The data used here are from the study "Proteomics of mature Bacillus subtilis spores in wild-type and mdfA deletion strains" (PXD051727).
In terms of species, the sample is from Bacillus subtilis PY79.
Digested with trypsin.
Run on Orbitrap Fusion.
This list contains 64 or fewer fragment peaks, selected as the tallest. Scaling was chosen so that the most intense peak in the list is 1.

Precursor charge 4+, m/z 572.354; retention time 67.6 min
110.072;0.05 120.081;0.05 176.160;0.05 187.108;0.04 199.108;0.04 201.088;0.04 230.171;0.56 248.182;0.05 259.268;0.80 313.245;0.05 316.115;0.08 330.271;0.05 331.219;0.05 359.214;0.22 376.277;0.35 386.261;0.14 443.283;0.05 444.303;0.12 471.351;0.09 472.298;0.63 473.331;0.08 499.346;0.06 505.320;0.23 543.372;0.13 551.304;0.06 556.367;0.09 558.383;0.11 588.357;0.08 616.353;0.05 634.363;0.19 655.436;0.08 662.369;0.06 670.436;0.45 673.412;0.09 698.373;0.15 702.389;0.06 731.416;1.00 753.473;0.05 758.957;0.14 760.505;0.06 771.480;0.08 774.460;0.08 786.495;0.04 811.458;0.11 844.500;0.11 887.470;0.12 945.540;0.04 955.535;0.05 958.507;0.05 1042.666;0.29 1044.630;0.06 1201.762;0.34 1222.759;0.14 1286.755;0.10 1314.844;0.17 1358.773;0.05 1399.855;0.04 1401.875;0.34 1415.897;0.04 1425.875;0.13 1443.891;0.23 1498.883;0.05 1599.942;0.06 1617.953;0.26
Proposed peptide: [TMT6plex]-ELVVTNSIK[TMT6plex]LPEEK[TMT6plex]
ID confidence: very strong, 99%
Molecular formula: C95[13C]12H183N20[15N]3O30
Monoisotopic mass: 2285.3815 Da
Bond coverage: 12 of 13
Order not fixed by the main ion series: none
Labelled peaks:
731.416 y4
472.298 b2
230.171 cleaved tag
670.436 b4
376.277 y1
1201.762 y6
1401.875 y8
505.320 y2
359.214 b1
634.363 y3
1314.844 y7
1425.875 b9-NH3
543.372 a3
444.303 a2
558.383 int. SIK[TMT6plex]
844.500 y5
471.351 int. IK[TMT6plex]
771.480 b5
1599.942 y10-NH3
753.473 b5-H2O
616.353 y3-H2O
955.535 b7-NH3
331.219 a1
1498.883 y9-NH3